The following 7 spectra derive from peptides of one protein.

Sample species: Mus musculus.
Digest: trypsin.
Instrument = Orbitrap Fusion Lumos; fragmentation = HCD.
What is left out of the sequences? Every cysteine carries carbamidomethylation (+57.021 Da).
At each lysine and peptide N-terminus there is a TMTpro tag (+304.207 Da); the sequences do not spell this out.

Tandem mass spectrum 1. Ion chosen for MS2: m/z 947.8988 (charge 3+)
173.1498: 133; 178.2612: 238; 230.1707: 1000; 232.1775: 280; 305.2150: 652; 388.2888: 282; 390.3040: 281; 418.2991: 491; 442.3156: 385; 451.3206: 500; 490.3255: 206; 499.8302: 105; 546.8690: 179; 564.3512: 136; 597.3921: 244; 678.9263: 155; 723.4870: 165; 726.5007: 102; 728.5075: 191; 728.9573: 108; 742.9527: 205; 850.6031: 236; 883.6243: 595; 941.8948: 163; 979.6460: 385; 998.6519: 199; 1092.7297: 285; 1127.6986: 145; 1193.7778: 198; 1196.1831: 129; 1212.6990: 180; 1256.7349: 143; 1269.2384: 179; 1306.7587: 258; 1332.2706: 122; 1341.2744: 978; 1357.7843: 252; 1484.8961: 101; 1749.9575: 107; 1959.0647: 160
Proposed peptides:
- IKELTYQTEEDKK (99%)
Peak identities:
  305.2150 whole tag
  390.3040 a_1
  418.2991 b_1
  442.3156 y_2²⁺
  451.3206 y_1
  490.3255 b_3²⁺
  499.8302 y_3²⁺
  546.8690 b_4²⁺
  564.3512 y_4²⁺
  597.3921 b_5²⁺
  678.9263 b_6²⁺
  742.9527 b_7²⁺
  850.6031 b_2
  883.6243 y_2
  941.8948 precursor-H2O³⁺
  979.6460 b_3
  998.6519 y_3
  1092.7297 b_4
  1127.6986 y_4
  1193.7778 b_5
  1196.1831 b_12²⁺
  1212.6990 y_12²⁺
  1256.7349 y_5
  1357.7843 y_6
  1484.8961 b_7
  1749.9575 y_9
  1959.0647 b_11

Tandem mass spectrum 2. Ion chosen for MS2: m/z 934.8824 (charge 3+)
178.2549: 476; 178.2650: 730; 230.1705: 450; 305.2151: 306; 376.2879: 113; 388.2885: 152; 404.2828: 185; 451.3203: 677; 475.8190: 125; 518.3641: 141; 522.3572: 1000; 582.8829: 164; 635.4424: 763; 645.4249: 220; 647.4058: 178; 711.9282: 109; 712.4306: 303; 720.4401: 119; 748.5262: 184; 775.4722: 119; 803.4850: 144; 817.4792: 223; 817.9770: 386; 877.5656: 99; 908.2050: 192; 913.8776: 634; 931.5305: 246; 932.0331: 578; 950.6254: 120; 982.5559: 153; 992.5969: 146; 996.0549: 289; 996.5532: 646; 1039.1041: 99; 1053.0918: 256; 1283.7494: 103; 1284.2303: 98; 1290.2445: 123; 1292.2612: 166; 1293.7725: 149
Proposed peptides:
- VKNLTEEM[+15.9949]AGLDEIIAK (90%)
Peak identities:
  305.2151 whole tag
  376.2879 a_1
  404.2828 b_1
  451.3203 y_1
  475.8190 b_3²⁺
  522.3572 y_2
  582.8829 b_5²⁺
  635.4424 y_3
  647.4058 b_6²⁺
  711.9282 b_7²⁺
  748.5262 y_4
  877.5656 y_5
  950.6254 b_3
  992.5969 y_6

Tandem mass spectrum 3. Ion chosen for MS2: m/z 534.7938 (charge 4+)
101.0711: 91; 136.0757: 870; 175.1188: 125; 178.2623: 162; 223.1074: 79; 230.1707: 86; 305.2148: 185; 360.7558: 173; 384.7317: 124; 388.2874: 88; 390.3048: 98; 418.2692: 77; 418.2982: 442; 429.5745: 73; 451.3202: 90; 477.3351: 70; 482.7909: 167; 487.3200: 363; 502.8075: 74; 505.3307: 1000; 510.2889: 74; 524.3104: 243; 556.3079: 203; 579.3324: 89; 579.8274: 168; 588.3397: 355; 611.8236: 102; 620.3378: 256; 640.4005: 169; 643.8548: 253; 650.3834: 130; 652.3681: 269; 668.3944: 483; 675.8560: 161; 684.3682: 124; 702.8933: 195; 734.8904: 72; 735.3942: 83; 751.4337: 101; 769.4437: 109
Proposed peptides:
- LSYTQQM[+15.9949]EDLKR (90%)
Peak identities:
  101.0711 imm(Q)
  136.0757 imm(Y)
  175.1188 y_1
  305.2148 whole tag
  360.7558 y_3²⁺
  390.3048 a_1
  418.2692 y_4²⁺
  418.2982 b_1
  477.3351 a_2
  482.7909 y_5²⁺
  487.3200 b_2-H2O
  505.3307 b_2
  524.3104 y_6-CH4SO²⁺
  556.3079 y_6²⁺
  588.3397 y_7-CH4SO²⁺
  611.8236 y_7-NH3²⁺
  620.3378 y_7²⁺
  640.4005 a_3
  650.3834 b_3-H2O
  652.3681 y_8-CH4SO²⁺
  668.3944 b_3
  675.8560 y_8-NH3²⁺
  684.3682 y_8²⁺
  702.8933 y_9-CH4SO²⁺
  734.8904 y_9²⁺
  735.3942 y_9²⁺+i
  751.4337 b_4-H2O
  769.4437 b_4

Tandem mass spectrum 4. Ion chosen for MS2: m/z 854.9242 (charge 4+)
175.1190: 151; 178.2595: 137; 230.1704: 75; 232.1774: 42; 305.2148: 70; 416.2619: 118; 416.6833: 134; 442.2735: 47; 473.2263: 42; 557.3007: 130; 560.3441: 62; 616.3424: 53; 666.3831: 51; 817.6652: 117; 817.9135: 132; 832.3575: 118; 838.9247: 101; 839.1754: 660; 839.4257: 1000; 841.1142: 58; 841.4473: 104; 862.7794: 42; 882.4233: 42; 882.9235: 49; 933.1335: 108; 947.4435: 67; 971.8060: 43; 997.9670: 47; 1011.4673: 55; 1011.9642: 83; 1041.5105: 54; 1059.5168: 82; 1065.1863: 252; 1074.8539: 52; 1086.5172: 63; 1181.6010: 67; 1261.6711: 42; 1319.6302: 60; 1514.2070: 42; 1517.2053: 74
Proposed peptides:
- HDCDLLREQYEEEM[+15.9949]EAKAELQR (99%)
Peak identities:
  175.1190 y_1
  305.2148 whole tag
  416.2619 y_3
  416.6833 b_4²⁺
  442.2735 b_1
  473.2263 b_5²⁺
  557.3007 b_2
  560.3441 y_7²⁺
  616.3424 y_5
  832.3575 b_4
  838.9247 precursor-CH4SO⁴⁺
  882.4233 b_11²⁺
  882.9235 b_11²⁺+i
  1011.4673 b_13²⁺
  1011.9642 b_13²⁺+i

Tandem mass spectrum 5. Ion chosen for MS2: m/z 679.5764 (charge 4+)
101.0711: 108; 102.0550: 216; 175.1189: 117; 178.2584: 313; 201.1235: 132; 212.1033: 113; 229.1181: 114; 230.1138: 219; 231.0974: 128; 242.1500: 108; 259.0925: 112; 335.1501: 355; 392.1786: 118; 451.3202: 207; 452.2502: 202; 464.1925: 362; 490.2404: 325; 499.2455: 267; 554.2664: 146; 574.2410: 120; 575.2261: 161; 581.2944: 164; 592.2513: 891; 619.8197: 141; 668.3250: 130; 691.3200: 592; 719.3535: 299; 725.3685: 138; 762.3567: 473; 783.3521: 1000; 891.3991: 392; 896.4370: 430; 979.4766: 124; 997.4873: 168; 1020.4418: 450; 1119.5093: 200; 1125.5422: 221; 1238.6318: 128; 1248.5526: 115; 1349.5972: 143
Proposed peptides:
- M[+15.9949]ESDLTQLQTEVEEAVQECR (99%)
Peak identities:
  101.0711 imm(Q)
  102.0550 imm(E)
  175.1189 y_1
  201.1235 int DL-CO
  212.1033 int TQ-H2O
  229.1181 int DL
  230.1138 int TQ
  231.0974 int TE
  242.1500 int QL
  259.0925 int EE
  335.1501 y_2
  452.2502 b_1
  464.1925 y_3
  574.2410 y_4-H2O
  575.2261 y_4-NH3
  581.2944 b_2
  592.2513 y_4
  668.3250 b_3
  691.3200 y_5
  719.3535 b_4-CH4SO
  762.3567 y_6
  783.3521 b_4
  891.3991 y_7
  896.4370 b_5
  979.4766 b_6-H2O
  997.4873 b_6
  1020.4418 y_8
  1119.5093 y_9
  1125.5422 b_7
  1238.6318 b_8
  1248.5526 y_10
  1349.5972 y_11

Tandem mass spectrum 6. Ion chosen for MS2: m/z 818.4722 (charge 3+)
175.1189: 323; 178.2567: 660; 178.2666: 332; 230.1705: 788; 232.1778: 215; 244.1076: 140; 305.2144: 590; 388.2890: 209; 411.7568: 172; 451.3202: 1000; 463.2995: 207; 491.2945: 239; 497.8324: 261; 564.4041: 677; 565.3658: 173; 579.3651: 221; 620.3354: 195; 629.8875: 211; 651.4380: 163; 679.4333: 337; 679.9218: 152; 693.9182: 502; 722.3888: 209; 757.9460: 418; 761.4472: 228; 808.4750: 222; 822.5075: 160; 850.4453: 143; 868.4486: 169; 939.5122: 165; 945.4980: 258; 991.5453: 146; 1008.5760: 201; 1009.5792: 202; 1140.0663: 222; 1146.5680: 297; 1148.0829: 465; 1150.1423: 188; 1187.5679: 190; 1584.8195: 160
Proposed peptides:
- GKLSYTQQMEDLK (99%)
Peak identities:
  305.2144 whole tag
  451.3202 y_1
  497.8324 b_4²⁺
  564.4041 y_2
  579.3651 b_5²⁺
  629.8875 b_6²⁺
  679.4333 y_3
  693.9182 b_7²⁺
  757.9460 b_8²⁺
  808.4750 y_4
  939.5122 y_5
  945.4980 b_11²⁺

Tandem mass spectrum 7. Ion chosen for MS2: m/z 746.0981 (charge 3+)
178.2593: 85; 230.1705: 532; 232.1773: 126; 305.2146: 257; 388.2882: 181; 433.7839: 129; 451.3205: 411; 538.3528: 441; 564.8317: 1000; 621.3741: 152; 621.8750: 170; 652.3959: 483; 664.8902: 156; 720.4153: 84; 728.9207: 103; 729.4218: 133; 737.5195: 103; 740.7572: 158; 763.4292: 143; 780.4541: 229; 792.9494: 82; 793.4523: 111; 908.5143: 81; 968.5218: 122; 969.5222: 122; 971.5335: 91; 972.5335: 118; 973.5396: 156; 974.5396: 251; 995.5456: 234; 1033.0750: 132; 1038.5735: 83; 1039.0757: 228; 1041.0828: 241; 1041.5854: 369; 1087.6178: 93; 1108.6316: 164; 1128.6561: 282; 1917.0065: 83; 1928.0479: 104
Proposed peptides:
- KEFDISQQNSK (99%)
Peak identities:
  305.2146 whole tag
  433.7839 b_2²⁺
  451.3205 y_1
  538.3528 y_2
  564.8317 b_4²⁺
  621.3741 b_5²⁺
  621.8750 b_5²⁺+i
  652.3959 y_3
  664.8902 b_6²⁺
  728.9207 b_7²⁺
  729.4218 b_7²⁺+i
  737.5195 b_1
  763.4292 y_4-NH3
  780.4541 y_4
  792.9494 b_8²⁺
  793.4523 b_8²⁺+i
  908.5143 y_5
  995.5456 y_6
  1108.6316 y_7
  1128.6561 b_4

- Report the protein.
  Myosin-6 (Myh6, Q02566).